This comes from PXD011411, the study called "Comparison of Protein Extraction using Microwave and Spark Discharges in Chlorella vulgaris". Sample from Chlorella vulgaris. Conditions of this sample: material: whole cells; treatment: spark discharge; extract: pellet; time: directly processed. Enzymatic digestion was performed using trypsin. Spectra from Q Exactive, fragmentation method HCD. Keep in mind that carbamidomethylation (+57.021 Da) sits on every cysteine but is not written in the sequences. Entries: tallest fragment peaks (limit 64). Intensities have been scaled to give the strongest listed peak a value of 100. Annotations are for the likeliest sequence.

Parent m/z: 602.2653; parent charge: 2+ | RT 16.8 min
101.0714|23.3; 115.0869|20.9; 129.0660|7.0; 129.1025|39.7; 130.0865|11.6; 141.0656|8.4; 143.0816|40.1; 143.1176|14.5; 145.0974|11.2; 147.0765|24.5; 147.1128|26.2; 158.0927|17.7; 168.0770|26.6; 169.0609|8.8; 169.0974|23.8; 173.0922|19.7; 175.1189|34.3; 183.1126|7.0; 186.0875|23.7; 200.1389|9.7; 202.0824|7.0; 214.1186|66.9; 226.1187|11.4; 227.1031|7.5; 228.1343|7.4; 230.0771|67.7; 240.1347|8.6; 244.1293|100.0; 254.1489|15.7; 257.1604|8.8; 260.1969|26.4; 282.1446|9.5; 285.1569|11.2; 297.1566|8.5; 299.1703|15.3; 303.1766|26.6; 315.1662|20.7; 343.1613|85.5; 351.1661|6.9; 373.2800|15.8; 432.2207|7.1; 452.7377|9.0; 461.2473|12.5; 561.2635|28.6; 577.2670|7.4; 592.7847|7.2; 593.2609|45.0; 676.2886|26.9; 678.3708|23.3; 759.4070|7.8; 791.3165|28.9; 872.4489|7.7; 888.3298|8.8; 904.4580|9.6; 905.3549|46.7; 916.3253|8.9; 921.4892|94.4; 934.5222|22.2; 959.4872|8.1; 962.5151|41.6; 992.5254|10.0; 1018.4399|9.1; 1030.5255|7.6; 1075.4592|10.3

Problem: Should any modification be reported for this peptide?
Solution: The answer is no.

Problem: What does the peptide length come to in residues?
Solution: Number of residues: 10.

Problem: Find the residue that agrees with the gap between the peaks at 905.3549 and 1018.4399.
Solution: Observed 113.0850, residue mass 113.0841, matched to leucine or isoleucine (L/I).

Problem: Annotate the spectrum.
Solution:
y1 175.1189
y2 303.1766
y3 432.2207
y4 561.2635
y5 676.2886
y6 791.3165
y7 905.3549
y8 1018.4399
y9 1075.4592
b2 186.0875
b3 299.1703
y7-NH3 888.3298
b2-H2O 168.0770
b2-NH3 169.0609
b3-NH3 282.1446
a1 101.0714
a2 158.0927
p-H2O^2+ 593.2609
internal-GIN 285.1569
internal-IND 343.1613

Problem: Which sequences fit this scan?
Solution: QGINDDEEQR
Probability correct: 0.99
Probably mixed in: TAAAEQQAASVR (2+, m/z 601.81): b2 173.0922, b3 244.1293, b4 315.1662, y7 759.4070, y9 959.4872, y10 1030.5255